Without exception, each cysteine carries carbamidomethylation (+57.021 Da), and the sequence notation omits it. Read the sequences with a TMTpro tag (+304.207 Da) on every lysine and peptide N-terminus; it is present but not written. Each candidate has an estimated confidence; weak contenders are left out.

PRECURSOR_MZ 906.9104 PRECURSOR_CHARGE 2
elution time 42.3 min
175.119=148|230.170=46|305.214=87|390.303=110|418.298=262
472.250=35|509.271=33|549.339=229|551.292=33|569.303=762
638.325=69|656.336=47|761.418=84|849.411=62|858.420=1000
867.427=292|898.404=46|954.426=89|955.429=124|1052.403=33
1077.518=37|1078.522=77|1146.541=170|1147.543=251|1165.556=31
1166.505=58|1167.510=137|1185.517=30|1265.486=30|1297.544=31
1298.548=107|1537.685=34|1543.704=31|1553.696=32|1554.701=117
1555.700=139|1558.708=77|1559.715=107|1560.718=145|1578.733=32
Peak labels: {"175.12": "y1", "472.25": "y4", "569.30": "y5", "1052.40": "y9", "418.30": "b1", "549.34": "b2", "761.42": "b4", "1077.52": "b7", "551.29": "y5-H2O", "638.33": "y6-H3PO4", "954.43": "y9-H3PO4", "1166.51": "y11-H3PO4", "1297.54": "y12-H3PO4", "1146.54": "b8-H3PO4", "390.30": "a1", "898.40": "p-NH3(2+)", "305.21": "intact tag"}
Top candidate: IMPDSNDS[+79.9663]PPAER
Estimated probability: 98%
Alternative assignments: none
PTMs: phosphorylation on S8
Calculated mass: 1811.8086 Da
Mass error: -1.3 ppm
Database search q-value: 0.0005
Protein match: Spindlin-1 (SPIN1, Q9Y657)
Precursor neutral mass: 1811.806 Da
Stretches of unproven order: P3-D4, S5-D7, P10-E12

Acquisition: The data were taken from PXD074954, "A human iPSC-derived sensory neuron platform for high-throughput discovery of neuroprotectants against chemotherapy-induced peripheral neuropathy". Derived from Homo sapiens. Conditions of this sample: run type: fraction series; extract: Fe-NTA phosphopeptide enrichment; fraction: 23. The digesting enzyme was trypsin. Fragmentation: HCD; instrument: Orbitrap Ascend.